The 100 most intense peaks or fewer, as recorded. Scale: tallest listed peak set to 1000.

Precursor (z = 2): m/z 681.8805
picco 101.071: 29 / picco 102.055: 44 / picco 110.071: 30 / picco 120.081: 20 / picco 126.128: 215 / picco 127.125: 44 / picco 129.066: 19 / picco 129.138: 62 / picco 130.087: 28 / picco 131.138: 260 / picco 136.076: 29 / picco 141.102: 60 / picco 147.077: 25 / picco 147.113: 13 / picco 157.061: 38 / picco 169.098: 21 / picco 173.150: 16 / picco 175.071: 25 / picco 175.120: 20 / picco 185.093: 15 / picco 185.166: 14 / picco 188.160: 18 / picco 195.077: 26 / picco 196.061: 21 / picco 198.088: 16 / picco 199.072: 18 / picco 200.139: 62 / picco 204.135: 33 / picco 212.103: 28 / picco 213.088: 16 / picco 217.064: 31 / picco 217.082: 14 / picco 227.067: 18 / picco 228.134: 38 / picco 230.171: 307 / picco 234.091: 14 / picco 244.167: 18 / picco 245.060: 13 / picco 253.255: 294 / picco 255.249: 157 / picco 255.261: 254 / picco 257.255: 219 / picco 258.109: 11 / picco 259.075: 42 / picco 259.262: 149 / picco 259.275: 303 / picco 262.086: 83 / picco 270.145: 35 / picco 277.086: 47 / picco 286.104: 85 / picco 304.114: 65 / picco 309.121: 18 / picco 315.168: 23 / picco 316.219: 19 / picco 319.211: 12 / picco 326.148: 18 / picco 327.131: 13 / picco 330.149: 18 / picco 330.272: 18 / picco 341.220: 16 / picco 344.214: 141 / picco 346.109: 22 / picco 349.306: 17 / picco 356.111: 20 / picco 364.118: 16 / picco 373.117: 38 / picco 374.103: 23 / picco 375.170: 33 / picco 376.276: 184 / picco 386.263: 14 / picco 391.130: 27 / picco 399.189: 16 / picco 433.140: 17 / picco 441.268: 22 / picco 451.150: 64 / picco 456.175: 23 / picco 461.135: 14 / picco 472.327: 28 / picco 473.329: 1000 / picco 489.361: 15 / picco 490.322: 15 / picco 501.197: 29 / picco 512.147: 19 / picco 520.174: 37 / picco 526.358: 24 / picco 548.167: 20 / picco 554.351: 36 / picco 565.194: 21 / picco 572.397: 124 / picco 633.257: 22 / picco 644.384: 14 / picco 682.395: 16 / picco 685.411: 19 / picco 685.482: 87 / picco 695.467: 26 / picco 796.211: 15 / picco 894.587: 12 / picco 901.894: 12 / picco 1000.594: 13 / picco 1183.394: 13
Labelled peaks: [(376.276, "y1"), (473.329, "y2"), (572.397, "y3"), (685.482, "y4"), (175.071, "b2"), (304.114, "b3"), (451.150, "b4"), (565.194, "b5"), (157.061, "b2-H2O"), (286.104, "b3-H2O"), (433.140, "b4-H2O"), (501.197, "b5-CH4SO"), (548.167, "b5-NH3"), (147.077, "a2"), (341.220, "internal-NIL"), (346.109, "internal-SEM[Oxidation]-H2O"), (364.118, "internal-SEM[Oxidation]"), (373.117, "internal-EM[Oxidation]N-H2O"), (375.170, "internal-M[Oxidation]NI"), (391.130, "internal-EM[Oxidation]N"), (102.055, "imm E"), (230.171, "cleaved tag"), (126.128, "reporter"), (127.125, "reporter"), (129.138, "reporter"), (131.138, "reporter")]
Leading candidate: SSEM[Oxidation]NILVPK[TMT6plex]
Posterior probability: 0.99
Alternative assignments: nothing close
Elemental formula: C56[13C]4H104N13[15N]O19S
Share of listed intensity explained: 48%
Bonds covered: 8 of 9
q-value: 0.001
Observed mass: 1361.746 Da
Order not shown by the fragments: none

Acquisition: Sample from Mytilus galloprovincialis. Sample conditions: run type: fraction series; material: hemocytes; tmt mix: 5 control and 5 Vibrio splendidus infected pools; fraction: high pH fraction 4. The digestion used trypsin. Data were collected on LTQ Orbitrap Elite.